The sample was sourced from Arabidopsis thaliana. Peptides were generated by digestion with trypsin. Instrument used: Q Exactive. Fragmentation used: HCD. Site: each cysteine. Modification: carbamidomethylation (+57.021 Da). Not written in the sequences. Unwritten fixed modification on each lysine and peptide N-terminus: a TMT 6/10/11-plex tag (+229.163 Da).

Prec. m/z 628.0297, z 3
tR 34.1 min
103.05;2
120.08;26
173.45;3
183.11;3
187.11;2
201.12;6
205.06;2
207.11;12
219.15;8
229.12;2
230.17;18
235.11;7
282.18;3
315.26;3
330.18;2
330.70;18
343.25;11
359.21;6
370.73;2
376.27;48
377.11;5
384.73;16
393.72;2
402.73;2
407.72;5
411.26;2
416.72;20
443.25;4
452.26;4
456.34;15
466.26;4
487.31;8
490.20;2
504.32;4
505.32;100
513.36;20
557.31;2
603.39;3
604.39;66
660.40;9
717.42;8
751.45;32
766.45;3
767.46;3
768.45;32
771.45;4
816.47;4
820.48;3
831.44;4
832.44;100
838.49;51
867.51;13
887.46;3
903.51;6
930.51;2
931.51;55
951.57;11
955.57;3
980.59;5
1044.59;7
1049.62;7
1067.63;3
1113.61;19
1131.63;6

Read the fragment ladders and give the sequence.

At charge 3+, a precursor m/z of 628.0297 gives a neutral mass of 1881.067 Da.

Series: y; read from: C-terminus; start: water plus a proton (19.018):
y1 376.27: +357.25 = K(+229.16)
y2 505.32: +129.05 = E
y3 604.39: +99.07 = V
y4 751.45: +147.06 = F
y5 838.49: +87.04 = S
y6 951.57: +113.08 = L/I
Mass difference, last y ion to MH+: 930.50 = a stretch of undetermined residues

The b ladder begins at 1.007 (a proton) and is read from the N-terminus:
b1 343.25: +342.24 = L/I with the terminal +229.16
b2 456.34: +113.09 = L/I
b3 513.36: +57.02 = G
b4 660.40: +147.04 = M(+15.99)
b5 717.42: +57.02 = G
b6 832.44: +115.02 = D
b7 931.51: +99.07 = V
b8 1044.59: +113.08 = L/I
b9 1131.63: +87.04 = S

For the matched peptide, ILGM[+15.9949]GDVLSFVEK, the calculated mass is 1881.069 Da. Caveat: nothing in these steps tells L from I.

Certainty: near certain
Peaks accounted for:
- 120.08: immonium F
- 183.11: LS-H2O internal
- 201.12: LS internal
- 205.06: GM[+15.9949] internal
- 207.11: SF-CO internal
- 229.12: VE internal
- 230.17: tag ion
- 235.11: SF internal
- 315.26: a_1
- 343.25: b_1
- 376.27: y_1
- 377.11: GM[+15.9949]GD internal
- 456.34: b_2
- 487.31: y_2-H2O
- 505.32: y_2
- 513.36: b_3
- 604.39: y_3
- 660.40: b_4
- 717.42: b_5
- 751.45: y_4
- 768.45: b_6-CH4SO
- 820.48: y_5-H2O
- 832.44: b_6
- 838.49: y_5
- 867.51: b_7-CH4SO
- 903.51: a_7
- 931.51: b_7
- 951.57: y_6
- 980.59: b_8-CH4SO
- 1044.59: b_8
- 1067.63: b_9-CH4SO
- 1113.61: b_9-H2O
- 1131.63: b_9